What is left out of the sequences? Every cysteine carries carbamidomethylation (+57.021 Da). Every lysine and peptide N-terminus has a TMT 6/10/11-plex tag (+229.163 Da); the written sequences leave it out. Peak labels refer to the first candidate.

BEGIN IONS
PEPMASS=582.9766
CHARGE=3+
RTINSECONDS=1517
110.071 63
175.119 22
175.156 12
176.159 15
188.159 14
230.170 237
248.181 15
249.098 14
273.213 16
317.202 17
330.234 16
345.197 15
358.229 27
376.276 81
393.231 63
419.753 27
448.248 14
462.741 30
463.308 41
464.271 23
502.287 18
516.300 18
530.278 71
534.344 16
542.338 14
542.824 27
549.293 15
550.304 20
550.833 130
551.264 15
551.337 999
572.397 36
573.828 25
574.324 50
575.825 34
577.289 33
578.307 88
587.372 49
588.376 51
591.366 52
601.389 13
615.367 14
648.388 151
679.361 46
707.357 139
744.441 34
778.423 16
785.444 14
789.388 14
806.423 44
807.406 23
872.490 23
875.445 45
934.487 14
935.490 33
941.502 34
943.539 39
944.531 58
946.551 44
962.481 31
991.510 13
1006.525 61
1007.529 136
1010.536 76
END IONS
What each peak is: 110.071 imm. H; 230.170 tag ion; 376.276 y1+; 393.231 b1+; 462.741 y8-NH3++; 463.308 y2+; 464.271 b2+; 534.344 y3+; 578.307 b3+; 591.366 y4+; 648.388 y5+; 679.361 a4+; 707.357 b4+; 785.444 y6+; 806.423 b5+; 875.445 b6+; 934.487 a7+; 941.502 y8+; 962.481 b7+
ID: YANEVS(-h2o)SHGGASK
Est. probability: 0.75
Alternative assignments: YANEVSS(-h2o)HGGASK, probability 0.10
The fragments leave the site open.
Source protein: Signal recognition particle subunit SRP68 (Srp68, Q8BMA6)
Location: 491-503
Precursor neutral mass: 1745.908 Da

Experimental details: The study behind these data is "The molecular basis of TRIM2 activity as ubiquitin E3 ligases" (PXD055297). The study's record names Homo sapiens and Mus musculus. Experimental condition: method: TMT isobaric labelling, high pH reversed-phase fractionation, nanoLC-MS/MS DDA; fraction: fraction 10. The proteins were cleaved with trypsin. Frag. method: HCD.